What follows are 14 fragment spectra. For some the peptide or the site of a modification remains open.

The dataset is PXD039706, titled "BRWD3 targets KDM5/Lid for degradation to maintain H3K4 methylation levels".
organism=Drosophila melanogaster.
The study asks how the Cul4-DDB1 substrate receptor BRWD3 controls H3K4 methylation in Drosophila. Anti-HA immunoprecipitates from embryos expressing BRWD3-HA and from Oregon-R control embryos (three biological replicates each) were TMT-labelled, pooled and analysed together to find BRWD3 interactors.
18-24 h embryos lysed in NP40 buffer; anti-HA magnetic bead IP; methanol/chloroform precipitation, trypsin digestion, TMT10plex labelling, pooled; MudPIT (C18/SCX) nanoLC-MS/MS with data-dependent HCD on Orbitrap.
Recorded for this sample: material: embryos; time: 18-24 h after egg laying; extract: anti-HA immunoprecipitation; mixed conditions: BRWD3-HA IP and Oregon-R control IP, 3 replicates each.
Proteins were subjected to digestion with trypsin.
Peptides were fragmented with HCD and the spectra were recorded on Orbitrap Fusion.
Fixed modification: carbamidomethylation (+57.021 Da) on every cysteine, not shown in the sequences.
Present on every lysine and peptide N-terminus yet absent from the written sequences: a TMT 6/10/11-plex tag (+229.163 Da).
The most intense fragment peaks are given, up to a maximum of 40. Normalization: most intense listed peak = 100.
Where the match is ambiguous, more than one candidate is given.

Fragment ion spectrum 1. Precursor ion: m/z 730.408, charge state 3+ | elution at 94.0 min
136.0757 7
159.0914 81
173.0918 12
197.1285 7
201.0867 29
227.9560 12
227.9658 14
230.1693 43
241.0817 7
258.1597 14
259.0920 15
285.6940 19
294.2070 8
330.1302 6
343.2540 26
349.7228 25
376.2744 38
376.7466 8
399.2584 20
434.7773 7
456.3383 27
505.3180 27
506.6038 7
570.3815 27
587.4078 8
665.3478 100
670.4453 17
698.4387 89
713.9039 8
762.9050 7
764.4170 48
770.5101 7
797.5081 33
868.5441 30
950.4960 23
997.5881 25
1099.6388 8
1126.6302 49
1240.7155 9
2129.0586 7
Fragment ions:
y1: 376.27
y2: 505.32
y3: 665.35
y4: 764.42
y5: 950.50
b1: 343.25
b2: 456.34
b3: 570.38
b4: 698.44
b5: 797.51
b6: 868.54
b7: 997.59
b8: 1126.63
a4: 670.45
AE-CO internal: 173.09
AE internal: 201.09
EE-H2O internal: 241.08
EE internal: 259.09
AEE internal: 330.13
imm. W: 159.09
whole tag: 230.17
Proposed sequence: LINQVAEEIWVCEK
ID confidence: 99%
Formula: C93[13C]8H163N21[15N]2O28S; Cleavages seen: 13 of 13; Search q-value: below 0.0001

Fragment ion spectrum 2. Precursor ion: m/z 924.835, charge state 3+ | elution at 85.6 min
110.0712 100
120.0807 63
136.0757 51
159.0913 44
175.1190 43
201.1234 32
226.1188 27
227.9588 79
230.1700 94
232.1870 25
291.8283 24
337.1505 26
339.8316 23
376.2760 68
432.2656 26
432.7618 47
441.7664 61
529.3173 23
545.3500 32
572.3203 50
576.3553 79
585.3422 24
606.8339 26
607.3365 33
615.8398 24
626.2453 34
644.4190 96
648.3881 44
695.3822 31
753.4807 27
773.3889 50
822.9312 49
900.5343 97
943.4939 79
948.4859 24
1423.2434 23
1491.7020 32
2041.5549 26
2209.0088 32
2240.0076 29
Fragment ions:
y1: 376.28
y3: 576.36
y6: 900.53
b2: 432.27
b3: 545.35
b4: 644.42
b6++: 441.77
b8++: 572.32
b9++: 615.84
b12++: 822.93
b6-H2O++: 432.76
b9-H2O++: 606.83
PQ internal: 226.12
imm. H: 110.07
imm. F: 120.08
imm. W: 159.09
whole tag: 230.17
b9-H2O++ M+1: 607.34
Proposed sequence: TTLVHTFNSWLDVEPQVAEK
ID confidence: 99%
Formula: C121[13C]8H200N28[15N]2O37; Cleavages seen: 10 of 19; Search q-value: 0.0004

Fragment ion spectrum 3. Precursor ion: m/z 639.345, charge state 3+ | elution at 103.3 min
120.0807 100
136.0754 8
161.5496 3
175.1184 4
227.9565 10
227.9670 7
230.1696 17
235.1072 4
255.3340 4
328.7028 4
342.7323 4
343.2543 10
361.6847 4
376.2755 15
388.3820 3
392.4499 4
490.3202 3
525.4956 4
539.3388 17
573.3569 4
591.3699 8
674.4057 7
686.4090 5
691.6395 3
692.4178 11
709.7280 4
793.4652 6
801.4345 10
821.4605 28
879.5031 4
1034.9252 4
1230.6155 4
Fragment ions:
y1: 376.28
y2: 539.34
y3: 686.41
y4: 801.43
b1: 343.25
b2: 490.32
b3: 591.37
b4: 692.42
b5: 821.46
b8: 1230.62
b3-H2O: 573.36
b4-H2O: 674.41
a5: 793.47
imm. F: 120.08
imm. Y: 136.08
whole tag: 230.17
Proposed sequence: LFTTEFFDFYK
ID confidence: 99%
Formula: C90[13C]8H136N14[15N]2O23; Cleavages seen: 9 of 10; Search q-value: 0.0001

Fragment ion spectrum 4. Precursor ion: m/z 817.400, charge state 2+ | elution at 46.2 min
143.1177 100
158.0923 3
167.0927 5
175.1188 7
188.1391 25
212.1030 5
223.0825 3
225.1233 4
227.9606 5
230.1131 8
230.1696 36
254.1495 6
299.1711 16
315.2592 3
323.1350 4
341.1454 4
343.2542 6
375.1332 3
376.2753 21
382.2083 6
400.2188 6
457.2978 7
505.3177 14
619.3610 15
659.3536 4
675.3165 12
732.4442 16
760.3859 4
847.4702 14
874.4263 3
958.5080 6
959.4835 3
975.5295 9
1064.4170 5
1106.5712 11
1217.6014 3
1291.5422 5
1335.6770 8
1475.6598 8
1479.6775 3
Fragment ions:
y1: 175.12
y7: 675.32
y11: 1064.42
y13: 1291.54
b1: 343.25
b2: 457.30
b7: 959.48
y1-NH3: 158.09
a1: 315.26
whole tag: 230.17
Proposed sequence: LNLGCGDGNANSGR
ID confidence: 90%
Formula: C61[13C]4H109N22[15N]O24S; Cleavages seen: 5 of 13; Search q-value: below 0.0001

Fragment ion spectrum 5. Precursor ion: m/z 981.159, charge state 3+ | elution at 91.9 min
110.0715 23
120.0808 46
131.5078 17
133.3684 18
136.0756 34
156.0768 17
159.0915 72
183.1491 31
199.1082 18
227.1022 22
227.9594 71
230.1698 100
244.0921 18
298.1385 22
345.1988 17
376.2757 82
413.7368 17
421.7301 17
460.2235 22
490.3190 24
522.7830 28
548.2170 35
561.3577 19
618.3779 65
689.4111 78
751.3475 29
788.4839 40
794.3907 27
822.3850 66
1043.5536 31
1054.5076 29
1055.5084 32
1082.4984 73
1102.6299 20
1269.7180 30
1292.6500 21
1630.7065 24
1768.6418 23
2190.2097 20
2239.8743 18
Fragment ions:
y1: 376.28
y2: 490.32
y3: 561.36
y4: 618.38
y5: 689.41
y6: 788.48
y8: 1102.63
b5: 751.35
b6: 822.39
b8: 1082.50
a6: 794.39
a8: 1054.51
PFGMD internal: 548.22
imm. F: 120.08
imm. Y: 136.08
imm. W: 159.09
whole tag: 230.17
a8 M+1: 1055.51
Proposed sequence: GDYEGAPYPFGMDPIWQVAGANK
ID confidence: 90%
Formula: C130[13C]8H199N29[15N]2O38S; Cleavages seen: 10 of 22; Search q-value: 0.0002

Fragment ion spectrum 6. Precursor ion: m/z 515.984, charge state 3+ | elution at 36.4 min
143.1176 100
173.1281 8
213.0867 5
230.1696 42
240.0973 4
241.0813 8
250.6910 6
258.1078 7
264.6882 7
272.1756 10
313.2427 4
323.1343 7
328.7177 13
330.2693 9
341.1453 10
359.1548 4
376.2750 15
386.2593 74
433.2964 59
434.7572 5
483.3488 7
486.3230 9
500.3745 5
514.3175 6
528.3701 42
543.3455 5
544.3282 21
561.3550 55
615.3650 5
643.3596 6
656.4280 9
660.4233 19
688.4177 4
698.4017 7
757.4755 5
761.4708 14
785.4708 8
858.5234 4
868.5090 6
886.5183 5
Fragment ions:
y1: 376.28
y5: 761.47
b3: 544.33
b5: 785.47
y3-H2O: 528.37
a5: 757.48
whole tag: 230.17
Proposed sequence: LNSLQQSVAK
ID confidence: 60%

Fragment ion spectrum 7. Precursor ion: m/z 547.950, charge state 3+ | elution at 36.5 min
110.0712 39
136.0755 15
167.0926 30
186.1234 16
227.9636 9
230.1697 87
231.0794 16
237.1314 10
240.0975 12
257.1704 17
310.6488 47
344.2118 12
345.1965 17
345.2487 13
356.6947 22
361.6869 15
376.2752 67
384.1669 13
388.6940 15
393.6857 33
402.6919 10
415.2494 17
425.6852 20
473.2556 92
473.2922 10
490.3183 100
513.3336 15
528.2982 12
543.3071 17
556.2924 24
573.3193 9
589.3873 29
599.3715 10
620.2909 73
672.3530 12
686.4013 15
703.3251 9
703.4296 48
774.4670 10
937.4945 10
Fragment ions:
y1: 376.28
y2: 490.32
y3: 589.39
y4: 703.43
y5: 774.47
b1: 345.20
b2: 473.26
b3: 620.29
y2-NH3: 473.29
y4-NH3: 686.40
b3-CH4SO: 556.29
b4-CH4SO: 703.33
whole tag: 230.17
Proposed sequence: DQM(ox)M(ox)TANVNK
ID confidence: 99%
Formula: C61[13C]8H118N16[15N]2O23S2; Cleavages seen: 8 of 9; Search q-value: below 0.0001

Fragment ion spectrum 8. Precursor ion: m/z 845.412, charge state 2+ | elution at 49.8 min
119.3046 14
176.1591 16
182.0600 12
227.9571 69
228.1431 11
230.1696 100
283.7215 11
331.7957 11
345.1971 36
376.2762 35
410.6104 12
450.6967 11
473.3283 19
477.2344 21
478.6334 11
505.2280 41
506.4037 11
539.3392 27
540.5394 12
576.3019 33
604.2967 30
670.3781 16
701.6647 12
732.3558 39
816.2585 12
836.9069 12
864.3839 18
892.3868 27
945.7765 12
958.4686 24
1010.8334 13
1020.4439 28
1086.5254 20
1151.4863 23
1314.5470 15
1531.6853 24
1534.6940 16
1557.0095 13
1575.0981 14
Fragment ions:
y1: 376.28
y2: 539.34
y3: 670.38
y5: 958.47
y6: 1086.53
b1: 345.20
b2: 505.23
b3: 604.30
b4: 732.36
b5: 892.39
b6: 1020.44
b7: 1151.49
b8: 1314.55
a2: 477.23
a3: 576.30
whole tag: 230.17
Proposed sequence: DCVQCQMYK
ID confidence: 99%
Formula: C65[13C]8H118N16[15N]2O21S3; Cleavages seen: 8 of 8; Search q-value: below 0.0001

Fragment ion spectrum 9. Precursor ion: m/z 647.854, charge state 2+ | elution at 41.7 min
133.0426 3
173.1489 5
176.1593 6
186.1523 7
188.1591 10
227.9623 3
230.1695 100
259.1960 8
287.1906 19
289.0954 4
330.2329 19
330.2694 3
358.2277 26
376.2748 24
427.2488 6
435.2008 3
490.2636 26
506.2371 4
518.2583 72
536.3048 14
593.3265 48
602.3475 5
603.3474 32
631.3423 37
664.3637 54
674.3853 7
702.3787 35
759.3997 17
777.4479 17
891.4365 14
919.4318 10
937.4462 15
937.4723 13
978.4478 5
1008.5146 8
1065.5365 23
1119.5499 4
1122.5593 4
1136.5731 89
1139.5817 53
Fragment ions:
y1: 376.27
y2: 536.30
y3: 593.33
y4: 664.36
y5: 777.45
y6: 937.47
y7: 1008.51
b1: 287.19
b2: 358.23
b3: 518.26
b4: 631.34
b5: 702.38
b6: 759.40
b7: 919.43
a1: 259.20
a2: 330.23
a3: 490.26
a4: 603.35
a5: 674.39
a7: 891.44
AGC internal: 289.10
imm. C(cam): 133.04
whole tag: 230.17
Proposed sequence: GACIAGCK
ID confidence: 99%
Formula: C48[13C]8H97N13[15N]2O15S2; Cleavages seen: 7 of 7; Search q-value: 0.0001

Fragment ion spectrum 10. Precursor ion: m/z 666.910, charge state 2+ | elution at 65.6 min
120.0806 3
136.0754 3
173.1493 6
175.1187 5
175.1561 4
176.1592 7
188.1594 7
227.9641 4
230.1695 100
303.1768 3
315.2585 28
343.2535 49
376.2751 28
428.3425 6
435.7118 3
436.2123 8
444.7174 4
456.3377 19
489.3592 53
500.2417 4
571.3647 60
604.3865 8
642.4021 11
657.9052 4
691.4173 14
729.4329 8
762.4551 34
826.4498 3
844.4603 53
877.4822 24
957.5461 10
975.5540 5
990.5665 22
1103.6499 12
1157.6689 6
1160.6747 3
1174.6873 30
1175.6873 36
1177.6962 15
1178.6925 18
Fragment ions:
y1: 376.28
y2: 489.36
y3: 604.39
y4: 691.42
y5: 762.46
y6: 877.48
y7: 990.57
b1: 343.25
b2: 456.34
b3: 571.36
b4: 642.40
b5: 729.43
b6: 844.46
b7: 957.55
b6-H2O: 826.45
a1: 315.26
a2: 428.34
precursor-H2O++: 657.91
whole tag: 230.17
Proposed sequence: LIDASDLK
ID confidence: 99%
Formula: C54[13C]8H107N11[15N]2O18; Cleavages seen: 7 of 7; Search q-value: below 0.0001

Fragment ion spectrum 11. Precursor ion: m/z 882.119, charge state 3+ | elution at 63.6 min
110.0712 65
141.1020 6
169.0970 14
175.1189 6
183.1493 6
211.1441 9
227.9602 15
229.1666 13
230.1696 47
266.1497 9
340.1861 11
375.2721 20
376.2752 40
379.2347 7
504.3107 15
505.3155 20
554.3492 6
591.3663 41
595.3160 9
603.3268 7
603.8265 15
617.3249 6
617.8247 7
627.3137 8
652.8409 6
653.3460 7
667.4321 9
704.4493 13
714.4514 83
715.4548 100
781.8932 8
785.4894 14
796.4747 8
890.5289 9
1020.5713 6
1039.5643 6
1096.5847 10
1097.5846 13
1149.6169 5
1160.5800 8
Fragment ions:
y1: 376.28
y3: 591.37
y4: 704.45
y5: 890.53
b8: 1160.58
b3-CH4SO: 554.35
b4-CH4SO: 667.43
b5-CH4SO: 796.47
b7-CH4SO: 1039.56
b8-CH4SO: 1096.58
imm. H: 110.07
whole tag: 230.17
b8-CH4SO M+1: 1097.58
Proposed sequence: M(ox)QLLEENGHAQEEWISQK
ID confidence: 90%
Formula: C109[13C]8H184N28[15N]2O37S; Cleavages seen: 5 of 17; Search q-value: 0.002

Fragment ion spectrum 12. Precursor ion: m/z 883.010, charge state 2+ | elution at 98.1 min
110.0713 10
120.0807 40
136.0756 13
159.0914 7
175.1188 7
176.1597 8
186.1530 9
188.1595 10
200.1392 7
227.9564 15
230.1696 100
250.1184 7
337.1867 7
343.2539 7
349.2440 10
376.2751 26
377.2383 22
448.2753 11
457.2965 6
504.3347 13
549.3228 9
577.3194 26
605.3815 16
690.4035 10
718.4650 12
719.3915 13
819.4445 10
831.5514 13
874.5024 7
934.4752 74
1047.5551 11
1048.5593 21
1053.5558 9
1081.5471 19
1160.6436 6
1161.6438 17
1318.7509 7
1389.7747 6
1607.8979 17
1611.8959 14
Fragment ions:
y1: 376.28
y2: 504.33
y3: 605.38
y4: 718.47
y5: 831.55
b1: 377.24
b2: 448.28
b3: 577.32
b4: 690.40
b5: 819.44
b6: 934.48
b7: 1047.56
b8: 1160.64
a1: 349.24
a3: 549.32
precursor-NH3++: 874.50
imm. F: 120.08
whole tag: 230.17
Proposed sequence: FAELEDLLTQK
ID confidence: 99%
Formula: C75[13C]8H135N15[15N]2O24; Cleavages seen: 10 of 10; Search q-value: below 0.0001

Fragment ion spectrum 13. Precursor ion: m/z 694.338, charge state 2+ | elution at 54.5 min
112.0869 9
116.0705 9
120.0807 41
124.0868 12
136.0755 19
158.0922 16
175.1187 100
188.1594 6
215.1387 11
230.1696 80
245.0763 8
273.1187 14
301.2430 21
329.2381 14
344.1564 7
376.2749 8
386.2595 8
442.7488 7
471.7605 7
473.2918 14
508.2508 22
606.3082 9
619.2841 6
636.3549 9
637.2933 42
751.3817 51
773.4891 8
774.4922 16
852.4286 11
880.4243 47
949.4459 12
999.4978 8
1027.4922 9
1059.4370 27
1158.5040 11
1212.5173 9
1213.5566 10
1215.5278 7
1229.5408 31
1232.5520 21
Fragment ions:
y1: 175.12
y4: 508.25
y5: 637.29
y9: 1059.44
b1: 329.24
b2: 386.26
b3: 473.29
b4: 636.35
b5: 751.38
b6: 880.42
b7: 1027.49
b9: 1213.56
y1-NH3: 158.09
y2-NH3: 273.12
y3-NH3: 344.16
y5-H2O: 619.28
a1: 301.24
a6: 852.43
a7: 999.50
DE internal: 245.08
imm. R-NH3: 112.09
imm. F: 120.08
imm. Y: 136.08
whole tag: 230.17
Proposed sequence: VGSYDEFADR
ID confidence: 99%
Formula: C58[13C]4H91N14[15N]O21; Cleavages seen: 8 of 9; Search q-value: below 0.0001

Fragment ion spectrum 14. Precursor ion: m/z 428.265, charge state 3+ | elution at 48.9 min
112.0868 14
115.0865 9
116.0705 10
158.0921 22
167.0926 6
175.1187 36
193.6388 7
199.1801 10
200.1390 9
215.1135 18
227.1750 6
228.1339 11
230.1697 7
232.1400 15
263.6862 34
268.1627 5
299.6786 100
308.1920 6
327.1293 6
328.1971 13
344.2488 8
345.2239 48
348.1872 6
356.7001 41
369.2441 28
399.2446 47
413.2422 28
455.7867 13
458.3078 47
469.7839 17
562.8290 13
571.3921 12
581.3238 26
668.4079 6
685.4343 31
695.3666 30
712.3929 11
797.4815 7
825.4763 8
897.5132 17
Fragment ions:
y1: 175.12
y2: 232.14
y3: 345.22
y4: 458.31
y5: 571.39
y6: 685.43
y8: 897.51
b1++: 193.64
b3++: 299.68
b4: 712.39
b4++: 356.70
b5: 825.48
b5++: 413.24
b6++: 469.78
y1-NH3: 158.09
y2-NH3: 215.11
y3-NH3: 328.20
y6-NH3: 668.41
b3-NH3: 581.32
b4-NH3: 695.37
b4-NH3++: 348.19
a5: 797.48
II-CO internal: 199.18
NI-CO internal: 200.14
II internal: 227.18
NI internal: 228.13
PDN internal: 327.13
imm. R-NH3: 112.09
whole tag: 230.17
Proposed sequence: RPDNIILGR
ID confidence: 99%
Formula: C53[13C]4H100N17[15N]O15; Cleavages seen: 7 of 8; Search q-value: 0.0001